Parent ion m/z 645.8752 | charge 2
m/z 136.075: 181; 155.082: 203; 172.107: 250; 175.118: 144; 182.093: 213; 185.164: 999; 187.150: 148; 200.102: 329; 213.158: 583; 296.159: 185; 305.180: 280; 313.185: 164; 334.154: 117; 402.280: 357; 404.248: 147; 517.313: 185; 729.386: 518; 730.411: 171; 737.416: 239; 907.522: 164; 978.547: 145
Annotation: y3 +SAK = 305.18 | y4 +V = 404.25 | y7 +YGL = 737.42 | y9 +GI = 907.52 | y10 +A = 978.55 | b2 +QA = 200.10 | b3 +I = 313.19 | b2-H2O = 182.09 | b3-NH3 = 296.16 | a2 = 172.11 | internal LV-CO = 185.16 | internal LV = 213.16 | immonium Y = 136.08
Possible sequences: {"QAIAGIYGLVSAK": 0.99}
Molecular formula: C59H99N15O17 | Calculated mass: 1289.7343 Da | Precursor mass error: +1.2 ppm | Intensity explained: 68% | Bonds covered: 6 of 12 | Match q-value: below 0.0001 | From protein: DNA mismatch repair protein MutL (mutL, Q04MR4) | Neutral mass: 1289.736 Da | Stretches of unproven order: Q1-A2, G5-I6, Y7-L9, S11-K13

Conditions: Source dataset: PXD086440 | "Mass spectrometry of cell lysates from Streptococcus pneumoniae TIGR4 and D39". The study's record names Streptococcus pneumoniae TIGR4 and Streptococcus pneumoniae D39. Experimental condition: strain: TIGR4; genotype: wild type; material: cell lysate; extract: size-exclusion fractions 4-5, >10 kDa, SDS-PAGE band. enzyme=trypsin. The measurements were made on Q Exactive HF.